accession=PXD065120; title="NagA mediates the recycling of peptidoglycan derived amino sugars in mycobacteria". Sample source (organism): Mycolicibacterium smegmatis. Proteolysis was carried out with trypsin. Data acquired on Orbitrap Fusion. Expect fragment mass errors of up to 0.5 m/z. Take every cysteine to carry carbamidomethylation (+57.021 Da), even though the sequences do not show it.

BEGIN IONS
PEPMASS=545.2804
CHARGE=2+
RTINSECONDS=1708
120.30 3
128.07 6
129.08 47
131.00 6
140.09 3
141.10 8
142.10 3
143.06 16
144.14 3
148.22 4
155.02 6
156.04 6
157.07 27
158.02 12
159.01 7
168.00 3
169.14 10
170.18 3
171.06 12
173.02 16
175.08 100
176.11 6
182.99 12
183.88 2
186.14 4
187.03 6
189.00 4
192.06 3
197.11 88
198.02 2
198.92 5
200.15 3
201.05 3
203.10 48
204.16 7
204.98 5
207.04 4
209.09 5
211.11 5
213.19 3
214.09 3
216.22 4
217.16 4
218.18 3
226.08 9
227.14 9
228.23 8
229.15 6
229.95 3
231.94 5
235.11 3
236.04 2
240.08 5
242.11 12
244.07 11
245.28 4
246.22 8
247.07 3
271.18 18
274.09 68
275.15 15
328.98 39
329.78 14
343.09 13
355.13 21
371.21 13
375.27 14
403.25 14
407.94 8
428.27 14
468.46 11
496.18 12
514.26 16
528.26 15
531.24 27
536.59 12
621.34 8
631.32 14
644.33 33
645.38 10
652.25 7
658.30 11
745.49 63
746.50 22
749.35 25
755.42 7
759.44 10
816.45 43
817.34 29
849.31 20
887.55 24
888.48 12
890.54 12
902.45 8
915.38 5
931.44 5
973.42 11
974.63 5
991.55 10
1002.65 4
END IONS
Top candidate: SDAATLQVER, 99%
Modifications: none
Molecular formula: C44H76N14O18
Mass error: +0.0 ppm
Explained intensity: 40%
Cleavages seen: 7 of 9
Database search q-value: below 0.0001
Order not fixed by the main ion series: S1-D2, V8-E9
Ions assigned:
y1+ or a2+	175.08
b3+	274.09
y6+	745.49
b2+	203.10
y7+	816.45
y5+	644.33
y7+ isotope	817.34
y1-H2O+	157.07
y4+	531.24
y8+	887.55
y6+ isotope	746.50
y4-NH3+	514.26
y3+	403.25
y8+ isotope	888.48
y5+ isotope	645.38
a3+	246.22
b9+	915.38